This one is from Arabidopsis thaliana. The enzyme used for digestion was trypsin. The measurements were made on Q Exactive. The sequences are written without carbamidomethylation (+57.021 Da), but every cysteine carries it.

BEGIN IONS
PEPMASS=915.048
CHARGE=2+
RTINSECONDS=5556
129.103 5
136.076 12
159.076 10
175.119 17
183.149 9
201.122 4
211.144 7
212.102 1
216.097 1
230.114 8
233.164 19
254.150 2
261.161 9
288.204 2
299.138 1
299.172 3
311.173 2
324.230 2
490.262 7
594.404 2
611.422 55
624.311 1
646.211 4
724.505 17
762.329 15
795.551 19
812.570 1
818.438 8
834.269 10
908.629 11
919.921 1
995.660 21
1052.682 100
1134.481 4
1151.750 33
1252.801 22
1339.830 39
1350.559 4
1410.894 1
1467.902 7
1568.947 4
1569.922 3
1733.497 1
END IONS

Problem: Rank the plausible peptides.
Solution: FLTGASTVGSLAIPIILR (prob. 99%)

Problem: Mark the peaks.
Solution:
1052.682,y10
611.422,y5
1339.830,y13
1151.750,y11
1252.801,y12
995.660,y9
795.551,y7
233.164,a2
724.505,y6
175.119,y1
908.629,y8
159.076,int TG
261.161,b2
183.149,int IP-CO
230.114,int TGA
1467.902,y15
211.144,int IP
490.262,b5
1568.947,y16
201.122,int TV
594.404,y5-NH3
324.230,int IPI
288.204,y2
1410.894,y14
212.102,int TGA-H2O
216.097,int GAS

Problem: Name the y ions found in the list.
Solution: y1, y2, y5, y6, y7, y8, y9, y10, y11, y12, y13, y14, y15 and y16.